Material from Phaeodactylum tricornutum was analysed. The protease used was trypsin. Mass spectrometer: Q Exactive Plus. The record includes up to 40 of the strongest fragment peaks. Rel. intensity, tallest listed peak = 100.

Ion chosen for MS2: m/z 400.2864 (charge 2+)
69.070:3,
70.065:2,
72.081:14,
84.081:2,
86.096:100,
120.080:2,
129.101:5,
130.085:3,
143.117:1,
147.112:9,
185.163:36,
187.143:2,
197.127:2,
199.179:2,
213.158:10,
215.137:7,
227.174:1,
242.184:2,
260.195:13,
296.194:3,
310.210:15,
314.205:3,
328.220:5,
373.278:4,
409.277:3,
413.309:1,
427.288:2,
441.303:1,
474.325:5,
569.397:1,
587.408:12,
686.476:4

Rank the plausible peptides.
IVLTIIK
Certainty: 99%

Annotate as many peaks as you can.
  86.096 immonium L/I
  185.163 a2
  310.210 int. LTI-18
  72.081 immonium V
  260.195 y2
  587.408 y5
  213.158 b2
  147.112 y1
  215.137 int. LT
  129.101 y1-18
  474.325 y4
  328.220 int. LTI
  686.476 y6
  373.278 y3
  314.205 int. VLT
  409.277 b4-18
  296.194 int. VLT-18
  130.085 y1-17
  197.127 int. LT-18
  84.081 immonium K-17
  187.143 int. LT-28
  242.184 y2-18
  199.179 int. II-28
  427.288 b4
  569.397 y5-18
  227.174 int. II
  441.303 int. LTII

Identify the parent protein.
Adenosylhomocysteinase (PHATRDRAFT_18319, B7FT14), residues 173 to 179.

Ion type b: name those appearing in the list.
b2 and b4.

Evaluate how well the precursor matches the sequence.
Using the theoretical m/z of 400.2862, one obtains an error of +0.5 ppm.

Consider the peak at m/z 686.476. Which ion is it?
m/z 686.476, ion y6, the last 6 residues (VLTIIK), charge 1+.